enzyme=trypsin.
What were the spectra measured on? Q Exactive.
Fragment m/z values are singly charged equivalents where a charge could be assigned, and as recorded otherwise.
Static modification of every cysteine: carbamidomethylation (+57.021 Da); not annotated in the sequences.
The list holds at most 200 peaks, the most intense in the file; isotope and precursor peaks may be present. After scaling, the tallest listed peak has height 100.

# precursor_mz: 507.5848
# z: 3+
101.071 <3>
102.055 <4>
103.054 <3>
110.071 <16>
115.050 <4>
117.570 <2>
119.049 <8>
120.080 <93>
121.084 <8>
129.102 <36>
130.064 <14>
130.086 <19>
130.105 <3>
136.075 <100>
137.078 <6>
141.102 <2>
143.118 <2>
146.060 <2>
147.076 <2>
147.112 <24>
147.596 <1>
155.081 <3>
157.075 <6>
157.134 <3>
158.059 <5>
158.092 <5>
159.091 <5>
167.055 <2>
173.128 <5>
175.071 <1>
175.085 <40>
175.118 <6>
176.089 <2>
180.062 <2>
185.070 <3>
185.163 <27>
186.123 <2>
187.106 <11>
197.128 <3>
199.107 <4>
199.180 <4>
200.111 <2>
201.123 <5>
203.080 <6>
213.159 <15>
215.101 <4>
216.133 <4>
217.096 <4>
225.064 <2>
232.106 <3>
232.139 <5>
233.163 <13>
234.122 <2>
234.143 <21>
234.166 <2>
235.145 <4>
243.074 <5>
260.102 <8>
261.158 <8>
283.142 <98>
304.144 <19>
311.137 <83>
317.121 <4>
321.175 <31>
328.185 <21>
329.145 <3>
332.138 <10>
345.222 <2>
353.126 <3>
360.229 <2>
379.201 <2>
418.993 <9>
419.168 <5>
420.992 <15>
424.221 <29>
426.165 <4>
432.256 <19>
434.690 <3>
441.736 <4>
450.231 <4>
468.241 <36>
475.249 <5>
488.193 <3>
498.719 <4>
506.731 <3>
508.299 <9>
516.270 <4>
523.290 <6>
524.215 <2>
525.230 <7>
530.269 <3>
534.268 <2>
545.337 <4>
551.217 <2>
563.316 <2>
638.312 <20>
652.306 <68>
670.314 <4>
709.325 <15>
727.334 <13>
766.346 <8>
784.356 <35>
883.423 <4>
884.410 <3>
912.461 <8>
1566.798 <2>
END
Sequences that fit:
- YFIVDVGGW(ox)FSSK (0.90)
Modified residues: oxidation on W9 | Formula: C74H101N15O20 | Explained intensity: 73% | Order not fixed by the main ion series: Y1-F2
What each peak is: 136.075 imm. Y, 283.142 a2, 120.080 imm. F, 311.137 b2, 652.306 y5-H2O, 468.241 y4, 129.102 y1-H2O, 784.356 y7, 321.175 y3, 424.221 b3, 185.163 internal-IV-CO, 147.112 y1, 234.143 y2, 328.185 internal-IVD, 638.312 b5, 130.086 y1-NH3, 709.325 y6-H2O, 213.159 internal-IV, 727.334 y6, 233.163 internal-FI-CO, 187.106 internal-VD-CO, 766.346 y7-H2O, 260.102 internal-GW(ox), 261.158 internal-FI, 121.084 imm. F iso1, 137.078 imm. Y iso1, 523.290 b4, 475.249 internal-FIVD, 159.091 imm. W, 670.314 y5, 235.145 y2 iso1, 115.050 internal-GG, 883.423 y8, 215.101 internal-VD, 317.121 internal-GGW(ox), 216.133 y2-H2O, 450.231 y4-H2O, 130.105 y1-H2O iso1, 329.145 internal-DVGG, 232.106 internal-GW(ox)-CO, 360.229 internal-FIV, 234.166 internal-FI-CO iso1, 147.076 internal-SS-CO, 175.071 internal-SS